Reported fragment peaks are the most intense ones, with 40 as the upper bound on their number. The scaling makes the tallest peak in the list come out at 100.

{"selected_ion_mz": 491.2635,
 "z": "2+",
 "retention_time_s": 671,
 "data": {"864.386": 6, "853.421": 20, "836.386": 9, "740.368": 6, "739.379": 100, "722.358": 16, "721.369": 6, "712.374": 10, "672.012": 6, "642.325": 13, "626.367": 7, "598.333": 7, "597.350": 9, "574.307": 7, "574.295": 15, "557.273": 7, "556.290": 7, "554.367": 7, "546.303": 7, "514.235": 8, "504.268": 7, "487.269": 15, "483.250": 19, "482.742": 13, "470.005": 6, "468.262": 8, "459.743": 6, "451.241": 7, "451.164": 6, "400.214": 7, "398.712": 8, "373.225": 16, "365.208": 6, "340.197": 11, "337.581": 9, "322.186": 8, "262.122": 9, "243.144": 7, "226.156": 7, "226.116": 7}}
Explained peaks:
739.379 y6
853.421 y7
722.358 y6-NH3
373.225 internal-PKF
574.295 internal-PKFNS
487.269 internal-NPKF
482.742 precursor-NH3^2+
642.325 y5
340.197 b3
712.374 b6-NH3
836.386 y7-NH3
597.350 b5-H2O
514.235 y4
322.186 b3-H2O
243.144 b2
226.156 internal-PK
400.214 b7-NH3^2+
226.116 b2-NH3
598.333 b5-NH3
365.208 b6^2+
721.369 y6-H2O
Best match: KNPKFNSF, probability 99%
Modified residues: none | Chemical formula: C46H68N12O12 | Calculated monoisotopic mass: 980.5080 Da | Cleavages seen: 5 of 7 | From protein: Chymotrypsinogen B (Ctrb1, Q9CR35) | Residues: 108-115 | Protein's organism: Mus musculus

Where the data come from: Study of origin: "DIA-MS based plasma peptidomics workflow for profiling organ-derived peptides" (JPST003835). The sample was sourced from Mus musculus. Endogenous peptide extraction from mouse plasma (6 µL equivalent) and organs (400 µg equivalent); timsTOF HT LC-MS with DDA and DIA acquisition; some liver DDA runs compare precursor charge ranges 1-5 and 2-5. Which protease was used? None; the peptides were measured undigested. Acquisition instrument: timsTOF HT.